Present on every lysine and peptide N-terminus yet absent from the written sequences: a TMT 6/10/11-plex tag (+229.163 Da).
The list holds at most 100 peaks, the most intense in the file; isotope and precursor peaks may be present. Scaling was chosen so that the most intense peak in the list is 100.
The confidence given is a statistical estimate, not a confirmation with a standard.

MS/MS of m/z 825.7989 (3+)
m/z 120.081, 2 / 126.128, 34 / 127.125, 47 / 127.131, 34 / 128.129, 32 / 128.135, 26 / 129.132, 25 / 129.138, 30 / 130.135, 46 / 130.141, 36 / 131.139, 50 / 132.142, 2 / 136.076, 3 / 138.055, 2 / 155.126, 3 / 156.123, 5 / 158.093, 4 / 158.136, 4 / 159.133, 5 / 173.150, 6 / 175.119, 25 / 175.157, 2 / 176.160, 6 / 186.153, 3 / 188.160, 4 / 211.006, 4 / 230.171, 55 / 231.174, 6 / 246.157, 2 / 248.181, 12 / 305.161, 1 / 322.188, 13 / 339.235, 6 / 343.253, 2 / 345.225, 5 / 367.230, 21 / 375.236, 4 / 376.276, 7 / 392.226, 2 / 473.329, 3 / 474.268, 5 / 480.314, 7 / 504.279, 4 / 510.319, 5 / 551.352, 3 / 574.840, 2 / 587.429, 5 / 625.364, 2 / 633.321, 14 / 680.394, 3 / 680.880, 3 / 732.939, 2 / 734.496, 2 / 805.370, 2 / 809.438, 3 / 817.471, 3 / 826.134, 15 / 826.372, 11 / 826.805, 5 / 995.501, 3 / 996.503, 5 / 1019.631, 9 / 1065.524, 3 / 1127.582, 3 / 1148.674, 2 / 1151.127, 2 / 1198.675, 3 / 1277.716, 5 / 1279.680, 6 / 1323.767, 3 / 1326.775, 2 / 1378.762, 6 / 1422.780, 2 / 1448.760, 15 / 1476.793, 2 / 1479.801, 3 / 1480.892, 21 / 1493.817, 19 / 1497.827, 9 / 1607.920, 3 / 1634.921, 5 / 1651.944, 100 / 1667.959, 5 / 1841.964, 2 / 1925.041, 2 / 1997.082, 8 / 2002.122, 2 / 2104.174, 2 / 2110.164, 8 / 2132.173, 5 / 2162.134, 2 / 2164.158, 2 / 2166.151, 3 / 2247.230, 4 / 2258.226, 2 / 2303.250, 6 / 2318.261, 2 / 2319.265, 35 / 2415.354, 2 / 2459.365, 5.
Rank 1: HIAEEADKKYEEVAR (confidence 0.99)
Modifications: only the fixed ones | Formula: C101[13C]12H182N25[15N]3O33 | Calculated monoisotopic mass: 2474.3738 Da | Matched intensity: 54% | Measured neutral mass: 2474.375 Da
Marked peaks: y1 at 175.119, y2 at 246.157, y3 at 345.225, y4 at 474.268, y8 at 1480.892, y12 at 1925.041, b1 at 367.230, b2 at 480.314, b3 at 551.352, b4 at 680.394, b5 at 809.438, b7 at 995.501, b11 at 2002.122, y1-NH3 at 158.093, a1 at 339.235, immonium Y at 136.076, whole tag at 230.171, tag reporter at 126.128, tag reporter at 127.125, tag reporter at 127.131, tag reporter at 128.129, tag reporter at 128.135, tag reporter at 129.132, tag reporter at 129.138, tag reporter at 130.135, tag reporter at 130.141, tag reporter at 131.139, tag reporter isotope at 132.142, whole tag isotope at 231.174

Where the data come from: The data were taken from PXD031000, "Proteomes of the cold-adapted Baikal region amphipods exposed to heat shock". Sample details: organism: Eulimnogammarus verrucosus; material: whole body; mixed conditions: heat shock (24.6 °C, 24 h), control 6 °C before and after exposition, pooled reference. The proteins underwent trypsin digestion. Acquisition was done on Q Exactive. Charge deconvolution was applied to those fragments whose charge was readable.